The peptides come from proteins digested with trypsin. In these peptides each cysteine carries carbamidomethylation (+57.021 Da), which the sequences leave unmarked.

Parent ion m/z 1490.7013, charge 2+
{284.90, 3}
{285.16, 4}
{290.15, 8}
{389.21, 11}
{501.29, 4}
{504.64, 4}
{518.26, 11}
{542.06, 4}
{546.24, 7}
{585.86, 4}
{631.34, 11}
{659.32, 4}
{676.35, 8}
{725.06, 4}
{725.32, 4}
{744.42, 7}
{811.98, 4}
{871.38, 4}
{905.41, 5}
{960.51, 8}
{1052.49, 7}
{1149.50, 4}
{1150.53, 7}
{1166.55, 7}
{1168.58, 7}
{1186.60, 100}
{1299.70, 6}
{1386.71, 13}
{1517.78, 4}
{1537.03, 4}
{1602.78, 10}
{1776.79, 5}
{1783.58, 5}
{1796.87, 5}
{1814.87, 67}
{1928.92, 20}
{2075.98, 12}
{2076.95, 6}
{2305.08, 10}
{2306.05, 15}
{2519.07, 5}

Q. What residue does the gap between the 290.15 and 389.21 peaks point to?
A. The residue mass of valine (V) is 99.07, which matches the gap of 99.06.

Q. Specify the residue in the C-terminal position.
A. Arginine [R].

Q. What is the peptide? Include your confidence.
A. FMLGNINDFNPDTDSIPESELLEVDR
Est. probability: 0.99

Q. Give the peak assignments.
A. internal LGN (285.16) | y2 (290.15) | y3 (389.21) | y4 (518.26) | b5-NH3 (546.24) | y5 (631.34) | b6-NH3 (659.32) | b6 (676.35) | y6 (744.42) | b8 (905.41) | y8 (960.51) | b9 (1052.49) | b10-NH3 (1149.50) | b10 (1166.55) | y10-H2O (1168.58) | y10 (1186.60) | y11 (1299.70) | y12 (1386.71) | y14 (1602.78) | b16-H2O (1776.79) | y16-H2O (1796.87) | y16 (1814.87) | y17 (1928.92) | y18 (2075.98) | y20 (2305.08)

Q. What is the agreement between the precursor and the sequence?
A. Referenced to the computed m/z of 1490.6977, the error is +2.4 ppm.

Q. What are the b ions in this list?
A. b6, b8, b9 and b10.

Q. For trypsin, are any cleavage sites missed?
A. Count: 0.

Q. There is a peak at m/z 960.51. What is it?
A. The peak at m/z 960.51 is y8: the last 8 residues (SELLEVDR), charge 1+.